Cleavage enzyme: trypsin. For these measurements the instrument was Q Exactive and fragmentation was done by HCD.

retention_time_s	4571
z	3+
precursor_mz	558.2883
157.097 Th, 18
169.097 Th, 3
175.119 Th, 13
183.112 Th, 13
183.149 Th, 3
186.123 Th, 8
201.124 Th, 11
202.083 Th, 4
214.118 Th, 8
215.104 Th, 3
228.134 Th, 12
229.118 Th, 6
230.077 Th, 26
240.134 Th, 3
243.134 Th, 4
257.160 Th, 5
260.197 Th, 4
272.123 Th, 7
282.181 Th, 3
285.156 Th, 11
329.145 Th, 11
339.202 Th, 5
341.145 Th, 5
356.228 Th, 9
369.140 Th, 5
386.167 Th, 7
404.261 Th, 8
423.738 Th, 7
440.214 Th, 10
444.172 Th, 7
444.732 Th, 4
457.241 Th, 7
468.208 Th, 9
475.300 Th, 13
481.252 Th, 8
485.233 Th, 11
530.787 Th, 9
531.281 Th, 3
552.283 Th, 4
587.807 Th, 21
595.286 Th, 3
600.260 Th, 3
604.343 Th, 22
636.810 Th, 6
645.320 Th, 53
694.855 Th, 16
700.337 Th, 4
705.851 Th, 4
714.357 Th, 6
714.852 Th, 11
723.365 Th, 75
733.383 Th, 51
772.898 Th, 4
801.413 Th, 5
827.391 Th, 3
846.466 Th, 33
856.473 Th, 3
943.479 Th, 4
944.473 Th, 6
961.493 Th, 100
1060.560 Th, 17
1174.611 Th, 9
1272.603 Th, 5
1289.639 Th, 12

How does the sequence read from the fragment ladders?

Precursor: m/z 558.2883; charge: 3+; neutral mass: 1671.843 Da.

y series (read from the C-terminus; start 19.018, water plus a proton):
y1 175.119: +156.101 = R
y3 404.261: +229.142 = perhaps K + T (order unknown)
y4 475.300: +71.039 = A
y5 604.343: +129.043 = E
y6 733.383: +129.040 = E
y7 846.466: +113.083 = L/I
y8 961.493: +115.027 = D
y9 1060.560: +99.067 = V
y10 1174.611: +114.051 = N
y11 1289.639: +115.028 = D
Spacing between the final y ion and MH+: 383.21 = a gap (residues unknown)

Beginning at a proton (1.007), read the b ions from the N-terminus:
b? 228.134: +227.127 = perhaps A + R, or L/I + N, or Q + V (order unknown)
b? 285.156: +57.022 = G
b? 827.391: +542.235 = a gap (residues unknown)

Given the precursor mass, the b ion at 285.156 and the y ion at 1289.639 break bonds that are 99.06 apart: V

What the steps support is [227.127]GVDNVDLEEA[229.142]R; they leave the rest open. Read L as L or I.

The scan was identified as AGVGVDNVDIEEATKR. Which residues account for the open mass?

227.127 = AGV (calculated 227.127)
229.142 = TK (calculated 229.143)
The whole peptide comes to 1671.843 Da, against 1671.843 measured.

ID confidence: 99%
Fragment annotation: 175.119 [y1+ +R] | 404.261 [y3+ +TK] | 475.300 [y4+ +A] | 604.343 [y5+ +E] | 733.383 [y6+ +E] | 846.466 [y7+ +I] | 423.738 [y7++] | 961.493 [y8+ +D] | 481.252 [y8++] | 1060.560 [y9+ +V] | 530.787 [y9++] | 1174.611 [y10+ +N] | 587.807 [y10++] | 1289.639 [y11+ +D] | 645.320 [y11++] | 694.855 [y12++ +V] | 723.365 [y13++ +G] | 772.898 [y14++ +V] | 801.413 [y15++ +G] | 228.134 [b3+ +AGV] | 285.156 [b4+ +G] | 827.391 [b9+] | 943.479 [y8-H2O+] | 944.473 [y8-NH3+] | 1272.603 [y11-NH3+] | 636.810 [y11-NH3++] | 714.357 [y13-H2O++] | 714.852 [y13-NH3++] | 595.286 [b7-H2O+] | 257.160 [a4+] | 552.283 [precursor-H2O+++] | 157.097 [internal-GV] | 186.123 [internal-NV-CO] | 201.124 [internal-DI-CO] | 202.083 [internal-DN-CO] | 214.118 [internal-NV] | 215.104 [internal-VD] | 229.118 [internal-DI] | 230.077 [internal-DN] | 243.134 [internal-IE] | 272.123 [internal-GVD] | 329.145 [internal-VDN] | 386.167 [internal-GVDN] | 444.172 [internal-DNVD]